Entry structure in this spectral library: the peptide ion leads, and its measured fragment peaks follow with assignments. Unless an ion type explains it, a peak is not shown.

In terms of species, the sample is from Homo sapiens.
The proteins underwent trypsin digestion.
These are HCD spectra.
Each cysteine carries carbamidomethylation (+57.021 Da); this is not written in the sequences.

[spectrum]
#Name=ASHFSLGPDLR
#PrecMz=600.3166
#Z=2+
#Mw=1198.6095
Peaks
110.0720 | 28.8 <Imm-H>
175.1197 | 11.2 <y1>
201.1240 | 4.5 <internal SL>
225.0989 | 8.0 <internal SH>
229.1183 | 5.3 <internal DL>
257.1404 | 9.8 <internal HF-CO>
271.1777 | 3.5 <y2-NH3>
278.1258 | 22.3 <b3-H2O>
285.1356 | 15.6 <internal HF>
288.2038 | 100.0 <y2>
296.1363 | 42.6 <b3>
372.1673 | 5.7 <internal SHF>
415.2107 | 10.4 <a4>
443.2051 | 13.7 <b4>
500.2836 | 6.2 <y4>
521.2794 | 25.6 <y9 2+>
530.2355 | 8.7 <b5>
540.2779 | 2.8 <y5-NH3>
557.3036 | 29.8 <y5>
564.7952 | 4.4 <y10 2+>
591.3076 | 7.0 <precursor-H2O 2+>
625.3123 | 7.4 <b6-H2O>
643.3225 | 6.6 <b6>
670.3909 | 18.3 <y6>
700.3436 | 5.4 <b7>
757.4225 | 77.7 <y7>
886.4724 | 2.8 <y8-H2O>
904.4909 | 70.7 <y8>
912.4258 | 7.0 <b9>
How sure: 99%

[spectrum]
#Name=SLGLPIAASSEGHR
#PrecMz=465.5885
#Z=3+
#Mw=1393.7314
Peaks
143.1191 | 8.4 <internal LG-CO>
171.1142 | 3.1 <internal LG>
173.1299 | 100.0 <a2>
175.1202 | 4.8 <y1>
183.1508 | 22.5 <internal LP-CO>
201.1251 | 30.4 <b2>
211.1457 | 13.7 <internal LP>
258.1468 | 27.9 <b3>
268.1678 | 5.1 <internal GLP>
282.1840 | 7.4 <internal PIA>
343.2366 | 10.9 <a4>
353.2194 | 3.5 <b4-H2O>
369.2013 | 4.2 <y3>
371.2316 | 4.7 <b4>
407.6962 | 5.0 <y8 2+>
498.2470 | 2.7 <y4>
503.7623 | 2.4 <y10-H2O 2+>
512.7665 | 99.9 <y10 2+>
569.3079 | 4.2 <y11 2+>
585.2776 | 6.3 <y5>
597.8198 | 35.5 <y12 2+>
672.3087 | 12.9 <y6>
743.3506 | 15.4 <y7>
814.3865 | 31.8 <y8>
927.4702 | 4.8 <y9>
1024.5264 | 4.1 <y10>
How sure: 99%

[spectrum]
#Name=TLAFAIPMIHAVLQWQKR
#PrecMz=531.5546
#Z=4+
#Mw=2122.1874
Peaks
101.0714 | 10.3 <Imm-Q>
110.0718 | 4.4 <Imm-H>
120.0812 | 28.7 <Imm-F>
175.1194 | 5.9 <y1>
187.1443 | 100.0 <a2>
191.1180 | 27.9 <internal AF-CO>
215.1392 | 38.7 <b2>
219.1129 | 37.6 <internal AF>
229.1004 | 6.3 <internal PM>
286.1763 | 9.5 <b3>
290.1499 | 30.2 <internal AFA>
502.9508 | 21.6 <y12 3+>
550.2828 | 4.4 <internal PMIHA>
583.3347 | 11.2 <y9 2+>
617.3499 | 5.9 <y4>
639.8780 | 6.6 <y10 2+>
649.3532 | 4.6 <internal PMIHAV>
705.4039 | 4.5 <y11 2+>
745.4086 | 6.9 <y5>
753.9220 | 83.8 <b14 2+>
810.4644 | 8.5 <y13 2+>
845.9826 | 14.2 <y14 2+>
858.4939 | 6.8 <y6>
957.5667 | 6.9 <y7>
958.5562 | 3.9 <b9>
1028.6033 | 9.8 <y8>
1165.6594 | 7.3 <y9>
How sure: 99%

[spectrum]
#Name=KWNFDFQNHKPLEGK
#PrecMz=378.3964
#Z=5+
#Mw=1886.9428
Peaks
110.0714 | 6.9 <Imm-H>
120.0809 | 100.0 <Imm-F>
129.1022 | 21.5 <y1-H2O>
204.1344 | 13.3 <y2>
272.1593 | 10.6 <y5 2+>
280.1362 | 5.8 <b4-NH3 2+>
315.1663 | 7.7 <y3-H2O>
333.1766 | 5.8 <y3>
399.8846 | 18.9 <y10 3+>
412.1951 | 10.0 <b3-NH3>
429.2249 | 14.6 <b3>
438.2215 | 11.6 <y11 3+>
453.2416 | 6.7 <y8-NH3 2+>
461.7571 | 6.1 <y8 2+>
508.2649 | 6.1 <internal QNHK>
516.7820 | 7.0 <y9-H2O 2+>
517.2771 | 16.6 <y9-NH3 2+>
543.3116 | 22.0 <y5>
How sure: 99%